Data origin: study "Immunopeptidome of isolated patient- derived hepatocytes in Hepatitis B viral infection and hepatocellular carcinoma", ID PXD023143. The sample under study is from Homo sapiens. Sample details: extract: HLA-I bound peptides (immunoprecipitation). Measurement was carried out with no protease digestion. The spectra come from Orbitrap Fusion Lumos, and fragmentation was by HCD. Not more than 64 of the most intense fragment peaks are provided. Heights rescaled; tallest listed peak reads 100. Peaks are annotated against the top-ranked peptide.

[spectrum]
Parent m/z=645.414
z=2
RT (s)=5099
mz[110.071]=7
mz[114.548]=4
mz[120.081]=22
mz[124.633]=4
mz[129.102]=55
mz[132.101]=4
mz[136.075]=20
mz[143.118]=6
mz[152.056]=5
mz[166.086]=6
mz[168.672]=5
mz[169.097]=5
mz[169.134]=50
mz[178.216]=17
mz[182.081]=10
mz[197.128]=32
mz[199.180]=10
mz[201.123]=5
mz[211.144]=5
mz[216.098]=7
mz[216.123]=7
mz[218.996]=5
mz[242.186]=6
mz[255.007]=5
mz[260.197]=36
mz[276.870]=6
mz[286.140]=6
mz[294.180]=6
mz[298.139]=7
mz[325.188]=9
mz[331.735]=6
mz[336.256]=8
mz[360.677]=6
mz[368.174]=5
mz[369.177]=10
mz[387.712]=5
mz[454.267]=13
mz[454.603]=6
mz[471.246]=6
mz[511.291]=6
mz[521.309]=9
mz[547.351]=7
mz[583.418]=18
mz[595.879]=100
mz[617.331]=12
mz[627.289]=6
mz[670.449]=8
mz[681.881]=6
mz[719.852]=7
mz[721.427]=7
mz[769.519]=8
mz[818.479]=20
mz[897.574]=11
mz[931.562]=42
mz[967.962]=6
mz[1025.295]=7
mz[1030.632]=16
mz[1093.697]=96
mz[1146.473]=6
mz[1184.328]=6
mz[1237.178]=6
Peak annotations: y1 (132.101), y2 (260.197), y5 (583.418), y6 (670.449), y7 (769.519), y8 (897.574), y10 (1093.697), y10(2+) (547.351), y11(2+) (595.879), b2 (197.128), b3 (294.180), b5 (521.309), b10 (1030.632), y2-18 (242.186), a2 (169.134), int PL (211.144), int PVQ (325.188), int PVQVS (511.291)
Assignment: VPPVQVSPLIKL (confidence 99%)
Modifications: none
Formula: C62H108N14O15
Calculated mass: 1288.8119 Da
Explained intensity: 50%
Backbone bonds with an ion: 9 of 11
From protein: ATP synthase F(0) complex subunit e, mitochondrial (ATP5ME, P56385)
Protein positions: 2-13
Precursor neutral mass: 1288.813 Da
Order taken from the database: P8-I10